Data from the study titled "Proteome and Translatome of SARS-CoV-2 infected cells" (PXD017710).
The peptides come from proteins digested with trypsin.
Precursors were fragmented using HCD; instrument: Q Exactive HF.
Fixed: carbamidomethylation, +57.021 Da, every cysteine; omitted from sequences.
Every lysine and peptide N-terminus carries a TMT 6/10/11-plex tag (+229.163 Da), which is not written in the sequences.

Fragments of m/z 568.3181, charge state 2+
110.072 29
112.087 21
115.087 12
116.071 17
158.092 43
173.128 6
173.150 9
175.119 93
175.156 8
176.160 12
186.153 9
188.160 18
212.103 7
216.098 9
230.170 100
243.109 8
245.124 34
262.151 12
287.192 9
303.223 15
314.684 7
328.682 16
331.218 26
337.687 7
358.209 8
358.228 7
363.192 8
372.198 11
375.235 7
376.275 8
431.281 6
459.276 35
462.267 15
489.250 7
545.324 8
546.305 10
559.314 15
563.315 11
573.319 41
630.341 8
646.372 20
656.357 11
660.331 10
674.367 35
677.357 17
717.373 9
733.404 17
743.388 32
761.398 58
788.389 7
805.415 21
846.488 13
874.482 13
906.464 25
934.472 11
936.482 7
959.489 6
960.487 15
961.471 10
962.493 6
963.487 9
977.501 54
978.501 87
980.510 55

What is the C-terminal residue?
Arginine, R.

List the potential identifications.
1) TQNTSLSR (99%)

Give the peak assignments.
112.087 → immonium R-NH3
158.092 → y1-NH3
175.119 → y1
216.098 → internal-NT
230.170 → tag ion
243.109 → internal-QN
245.124 → y2-NH3
262.151 → y2
303.223 → a1
331.218 → b1
358.209 → y3-NH3
375.235 → y3
431.281 → a2
459.276 → b2
462.267 → y4
545.324 → a3
559.314 → prec-H2O++
563.315 → y5
573.319 → b3
646.372 → a4
656.357 → b4-H2O
660.331 → y6-NH3
674.367 → b4
677.357 → y6
733.404 → a5
743.388 → b5-H2O
761.398 → b5
788.389 → y7-NH3
805.415 → y7
846.488 → a6
874.482 → b6

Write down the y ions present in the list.
y1, y2, y3, y4, y5, y6 and y7.

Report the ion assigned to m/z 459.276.
mz=459.276; ion=b2; description=the first 2 residues (TQ), charge 1+